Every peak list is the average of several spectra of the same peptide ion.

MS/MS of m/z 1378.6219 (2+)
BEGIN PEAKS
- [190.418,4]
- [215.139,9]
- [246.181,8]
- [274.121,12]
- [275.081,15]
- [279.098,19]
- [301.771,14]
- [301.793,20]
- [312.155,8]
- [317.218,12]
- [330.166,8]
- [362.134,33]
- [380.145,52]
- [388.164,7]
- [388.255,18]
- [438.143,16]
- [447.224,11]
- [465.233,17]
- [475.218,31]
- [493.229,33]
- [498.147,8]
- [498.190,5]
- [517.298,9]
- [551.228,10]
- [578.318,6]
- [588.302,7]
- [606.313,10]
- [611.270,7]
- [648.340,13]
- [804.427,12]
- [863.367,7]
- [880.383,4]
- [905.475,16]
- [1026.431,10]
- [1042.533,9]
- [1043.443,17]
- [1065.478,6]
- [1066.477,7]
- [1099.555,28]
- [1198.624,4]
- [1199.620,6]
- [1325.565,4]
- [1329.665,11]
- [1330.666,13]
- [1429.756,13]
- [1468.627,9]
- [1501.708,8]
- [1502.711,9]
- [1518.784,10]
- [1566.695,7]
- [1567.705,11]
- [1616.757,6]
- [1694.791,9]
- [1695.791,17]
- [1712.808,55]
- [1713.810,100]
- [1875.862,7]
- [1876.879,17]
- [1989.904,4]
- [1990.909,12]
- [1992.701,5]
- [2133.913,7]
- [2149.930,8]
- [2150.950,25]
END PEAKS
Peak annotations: 246.181: y2 +VK, 317.218: y3 +A, 388.255: y4 +A, 517.298: y5 +E, 648.340: y6 +M, 804.427: y8 +GV, 905.475: y9 +T, 1042.533: y10 +H, 1099.555: y11 +G, 1198.624: y12 +V, 1329.665: y13 +M, 1501.708: y15 +GD, 1990.909: y19, 279.098: b2 +YD, 380.145: b3 +T, 493.229: b4 +I, 606.313: b5 +I, 880.383: b7 +C[Carbamidomethyl]N, 1043.443: b8 +Y, 1695.791: y17-H2O, 2133.913: y20-NH3, 362.134: b3-H2O, 475.218: b4-H2O, 588.302: b5-H2O, 863.367: b7-NH3, 1026.431: b8-NH3, 465.233: a4, 578.318: a5, 215.139: int. TI, 274.121: int. IC[Carbamidomethyl], 275.081: int. C[Carbamidomethyl]N, 312.155: int. DTI-H2O, 330.166: int. DTI, 388.164: int. IC[Carbamidomethyl]N, 438.143: int. C[Carbamidomethyl]NY, 551.228: int. IC[Carbamidomethyl]NY, 1330.666: y13 M+1, 1502.711: y15 M+1
Possible sequences:
1. YDTIIC[Carbamidomethyl]NYPN[Deamidated]GDMVGHTGVMEAAVK: 99%
Molecular formula: C118H182N30O40S3 | Matched intensity: 59% | Species: Escherichia coli | Order not fixed by the main ion series: Y1-D2, P9-N10, G11-D12, G18-V19, V24-K25

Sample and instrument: The sample derives from Escherichia coli. Fragmentation technique: HCD.